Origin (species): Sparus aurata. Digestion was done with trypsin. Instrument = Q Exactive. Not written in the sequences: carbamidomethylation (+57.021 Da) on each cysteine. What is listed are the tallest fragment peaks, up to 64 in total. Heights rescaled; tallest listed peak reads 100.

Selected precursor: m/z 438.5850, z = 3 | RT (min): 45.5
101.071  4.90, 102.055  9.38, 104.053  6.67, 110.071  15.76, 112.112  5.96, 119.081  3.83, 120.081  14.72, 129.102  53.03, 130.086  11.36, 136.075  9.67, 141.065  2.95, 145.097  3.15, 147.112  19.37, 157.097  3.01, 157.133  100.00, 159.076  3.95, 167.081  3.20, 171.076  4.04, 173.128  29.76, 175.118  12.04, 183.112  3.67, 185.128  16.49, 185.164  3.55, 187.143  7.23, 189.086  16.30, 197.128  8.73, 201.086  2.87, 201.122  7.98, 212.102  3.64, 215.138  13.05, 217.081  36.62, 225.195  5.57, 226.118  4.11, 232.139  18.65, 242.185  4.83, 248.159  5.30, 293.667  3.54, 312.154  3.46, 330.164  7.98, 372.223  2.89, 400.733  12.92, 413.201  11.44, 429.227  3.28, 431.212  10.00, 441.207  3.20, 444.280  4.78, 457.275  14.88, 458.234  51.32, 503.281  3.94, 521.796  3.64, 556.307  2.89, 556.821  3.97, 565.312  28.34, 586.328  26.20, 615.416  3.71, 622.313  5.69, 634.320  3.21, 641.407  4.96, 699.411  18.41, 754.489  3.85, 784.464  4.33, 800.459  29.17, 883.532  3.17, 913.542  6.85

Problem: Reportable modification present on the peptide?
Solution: The answer is no.

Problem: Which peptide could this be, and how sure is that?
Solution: AISEITLKPEGR (confident, 99%)

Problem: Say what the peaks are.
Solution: 157.133 = a(2), 458.234 = y(4), 217.081 = internal SE, 173.128 = internal IS-28, 800.459 = y(7), 565.312 = y(10)^2+, 586.328 = y(5), 232.139 = y(2), 699.411 = y(6), 185.128 = b(2), 189.086 = internal SE-28, 457.275 = y(8)^2+, 215.138 = internal IT, 400.733 = y(7)^2+, 175.118 = y(1), 431.212 = internal SEIT, 102.055 = imm(E), 197.128 = internal IT-18, 201.122 = internal IS, 330.164 = internal ISE, 187.143 = internal IT-28, 913.542 = y(8), 242.185 = internal LK, 183.112 = internal IS-18, 521.796 = y(9)^2+, 293.667 = y(5)^2+, 312.154 = internal ISE-18, 441.207 = y(4)-17, 556.307 = y(10)-18^2+

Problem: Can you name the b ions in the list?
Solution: b2.

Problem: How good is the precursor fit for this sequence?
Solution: The theoretical m/z is 438.5856, which gives an error of -1.4 ppm.